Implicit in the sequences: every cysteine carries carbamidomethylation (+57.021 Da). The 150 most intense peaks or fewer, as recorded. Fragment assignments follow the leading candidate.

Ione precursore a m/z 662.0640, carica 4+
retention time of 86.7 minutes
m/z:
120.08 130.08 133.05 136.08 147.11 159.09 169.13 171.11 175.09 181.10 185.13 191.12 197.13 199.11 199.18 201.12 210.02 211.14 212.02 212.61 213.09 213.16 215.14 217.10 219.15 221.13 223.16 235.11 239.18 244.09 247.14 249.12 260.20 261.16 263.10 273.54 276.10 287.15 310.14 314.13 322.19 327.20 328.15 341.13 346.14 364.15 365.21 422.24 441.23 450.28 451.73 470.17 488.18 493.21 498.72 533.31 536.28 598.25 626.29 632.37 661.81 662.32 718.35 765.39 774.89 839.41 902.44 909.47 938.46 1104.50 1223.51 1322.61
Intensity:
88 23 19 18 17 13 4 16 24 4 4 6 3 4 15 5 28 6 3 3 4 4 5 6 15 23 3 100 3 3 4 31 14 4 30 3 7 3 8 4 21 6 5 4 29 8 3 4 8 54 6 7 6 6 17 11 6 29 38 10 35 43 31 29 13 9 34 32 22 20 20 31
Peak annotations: y1+ = 147.11, y3+ = 450.28, y6+ = 765.39, y7+ = 902.44, y7++ = 451.73, y9+ = 1104.50, y10++ = 626.29, y11+ = 1322.61, y12++ = 718.35, y13++ = 774.89, y14++ = 839.41, y16++ = 938.46, b2+ = 263.10, b3+ = 364.15, y1-NH3+ = 130.08, b3-H2O+ = 346.14, b4-H2O+ = 493.21, a2+ = 235.11, internal-PT-CO = 171.11, internal-PT-H2O = 181.10, internal-IA = 185.13, internal-PT = 199.11, internal-FV-CO = 219.15, internal-FT-CO = 221.13, internal-FV = 247.14, internal-FT = 249.12, internal-PTE-H2O = 310.14, internal-PTE = 328.15, internal-PTEI = 441.23, internal-CPTE = 488.18, Imm-F = 120.08
Hits:
- DFTFVCPTEIIAFSDHAEDFRK | firm, 99%
PTMs: only the fixed ones | Formula: C120H173N29O37S | Monoisotopic mass: 2644.2268 Da | Error: +0.0 ppm | Share of listed intensity explained: 61% | Bond coverage: 13 of 21 | Taxon: Mus musculus

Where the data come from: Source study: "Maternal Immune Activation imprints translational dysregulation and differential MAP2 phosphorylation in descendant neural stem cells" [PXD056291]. The analysed material came from Mus musculus. The sample: material: neural stem cell line from fetal forebrain. The digest was prepared with trypsin. Mass spectrometer: Q Exactive.